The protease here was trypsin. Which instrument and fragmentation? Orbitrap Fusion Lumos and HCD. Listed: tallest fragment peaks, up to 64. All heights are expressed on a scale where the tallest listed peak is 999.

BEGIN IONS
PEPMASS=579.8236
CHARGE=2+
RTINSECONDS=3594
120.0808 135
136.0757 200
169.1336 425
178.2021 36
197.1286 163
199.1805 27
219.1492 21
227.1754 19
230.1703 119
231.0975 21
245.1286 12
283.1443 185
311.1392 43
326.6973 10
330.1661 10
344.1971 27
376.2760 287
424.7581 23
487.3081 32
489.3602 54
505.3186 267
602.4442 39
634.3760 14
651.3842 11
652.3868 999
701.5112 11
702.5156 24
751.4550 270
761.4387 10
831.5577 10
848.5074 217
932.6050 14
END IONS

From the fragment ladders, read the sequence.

Since the precursor at m/z 579.8236 has charge 2+, its neutral mass is 1157.633 Da.

The y-ion series, read from the C-terminus, with a start of 19.018 (water plus a proton):
y1 376.2760: +357.2582 = K(+229.16)
y2 505.3186: +129.0426 = E
y3 652.3868: +147.0682 = F
y4 751.4550: +99.0682 = V
y5 848.5074: +97.0524 = P
Gap from the last y ion to MH+: 310.13 = possibly F + Y (order not shown)

Reading, N- to C-terminus: [310.13]PVFEK[TMT6plex] (unresolved stretches are given as masses).

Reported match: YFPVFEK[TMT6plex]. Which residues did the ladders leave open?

Gap 310.13 -> YF (310.132)
The whole peptide comes to 1157.632 Da, against 1157.633 measured.

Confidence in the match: high, 99%
Ions assigned: 120.0808 (imm. F), 136.0757 (imm. Y), 169.1336 (internal PV-CO), 197.1286 (internal PV), 230.1703 (intact tag), 245.1286 (internal FP), 283.1443 (a2), 311.1392 (b2), 344.1971 (internal FPV), 376.2760 (y1), 424.7581 (y5^2), 487.3081 (y2-H2O), 505.3186 (y2), 634.3760 (y3-H2O), 652.3868 (y3), 751.4550 (y4), 848.5074 (y5)